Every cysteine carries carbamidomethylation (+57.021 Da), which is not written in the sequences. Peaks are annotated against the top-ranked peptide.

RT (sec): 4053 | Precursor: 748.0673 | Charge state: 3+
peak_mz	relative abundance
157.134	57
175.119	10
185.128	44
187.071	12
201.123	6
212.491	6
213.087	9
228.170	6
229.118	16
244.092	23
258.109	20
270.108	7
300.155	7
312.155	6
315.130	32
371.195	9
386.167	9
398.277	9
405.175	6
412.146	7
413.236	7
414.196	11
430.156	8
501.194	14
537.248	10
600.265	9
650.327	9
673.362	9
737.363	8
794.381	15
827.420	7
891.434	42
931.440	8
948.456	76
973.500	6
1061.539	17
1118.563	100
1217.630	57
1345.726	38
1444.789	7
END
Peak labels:
* 157.13 = a2
* 175.12 = y1
* 185.13 = b2
* 187.07 = DA internal
* 201.12 = SI internal
* 228.17 = VK internal
* 229.12 = ID internal
* 244.09 = DAG internal
* 258.11 = ADA internal
* 300.16 = IDA internal
* 315.13 = DAGA internal
* 398.28 = AVKV internal
* 413.24 = b4
* 537.25 = y4
* 650.33 = y5
* 673.36 = y13(2+)
* 737.36 = y6
* 794.38 = y7
* 891.43 = y8
* 931.44 = y9-NH3
* 948.46 = y9
* 1061.54 = y10
* 1118.56 = y11
* 1217.63 = y12
* 1345.73 = y13
* 1444.79 = y14
Sequences that fit:
1) ALIDAGADAVKVGIGPGSICTTR: 99%
Modifications: only the fixed ones; Calculated mass: 2241.1787 Da; Precursor mass error: +0.6 ppm; Bond coverage: 14 of 22; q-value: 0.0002; From protein: Inosine-5'-monophosphate dehydrogenase (guaB, N0BAF5)

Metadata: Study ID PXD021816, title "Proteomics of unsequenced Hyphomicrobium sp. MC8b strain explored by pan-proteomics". The sample is from Hyphomicrobium sp. MC8b. Experimental condition: strain: MC8b; material: cells; medium: mineral minimal medium; time: exponential phase; genome: PRJEB40967. Protein cleavage by trypsin. Instrument: Q Exactive HF.